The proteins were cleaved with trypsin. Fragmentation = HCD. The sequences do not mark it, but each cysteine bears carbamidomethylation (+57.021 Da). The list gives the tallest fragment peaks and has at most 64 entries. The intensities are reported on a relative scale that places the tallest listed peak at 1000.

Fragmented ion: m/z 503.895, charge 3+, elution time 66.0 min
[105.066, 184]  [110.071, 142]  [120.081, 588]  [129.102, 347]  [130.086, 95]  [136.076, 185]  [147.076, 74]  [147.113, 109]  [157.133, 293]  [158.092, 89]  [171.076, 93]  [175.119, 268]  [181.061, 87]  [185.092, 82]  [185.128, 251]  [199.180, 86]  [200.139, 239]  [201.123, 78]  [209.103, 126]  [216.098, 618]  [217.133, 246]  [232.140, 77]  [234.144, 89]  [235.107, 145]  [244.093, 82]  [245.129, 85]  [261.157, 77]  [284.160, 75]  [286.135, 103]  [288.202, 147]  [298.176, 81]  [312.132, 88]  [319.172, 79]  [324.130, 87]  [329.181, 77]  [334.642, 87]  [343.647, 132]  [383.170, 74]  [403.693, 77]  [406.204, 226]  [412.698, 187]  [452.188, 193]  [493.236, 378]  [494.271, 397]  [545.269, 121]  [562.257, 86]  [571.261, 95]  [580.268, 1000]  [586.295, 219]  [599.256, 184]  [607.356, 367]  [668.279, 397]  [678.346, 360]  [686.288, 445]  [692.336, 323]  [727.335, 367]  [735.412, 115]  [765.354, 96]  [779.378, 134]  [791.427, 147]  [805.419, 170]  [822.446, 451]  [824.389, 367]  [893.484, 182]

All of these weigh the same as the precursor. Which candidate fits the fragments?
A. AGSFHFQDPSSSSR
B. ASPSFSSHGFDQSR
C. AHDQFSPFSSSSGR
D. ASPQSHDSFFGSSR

AHDQFSPFSSSSGR, choice C. b and y ions that find a matching peak: 3 for A, 2 for B, 16 for C and 3 for D.

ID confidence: 99%
Fragment ions:
m/z 175.12: y1
m/z 232.14: y2
m/z 319.17: y3
m/z 406.20: y4
m/z 493.24: y5
m/z 580.27: y6
m/z 727.34: y7
m/z 824.39: y8
m/z 412.70: y8²⁺
m/z 209.10: b2
m/z 324.13: b3
m/z 452.19: b4
m/z 599.26: b5
m/z 686.29: b6
m/z 343.65: b6²⁺
m/z 668.28: b13²⁺
m/z 158.09: y1-NH3
m/z 562.26: y6-H2O
m/z 403.69: y8-H2O²⁺
m/z 334.64: b6-H2O²⁺
m/z 383.17: b7-H2O²⁺
m/z 571.26: a5
m/z 185.09: internal SP
m/z 216.10: internal DQ-CO
m/z 217.13: internal PF-CO
m/z 235.11: internal FS
m/z 244.09: internal DQ
m/z 245.13: internal PF
m/z 110.07: imm. H
m/z 120.08: imm. F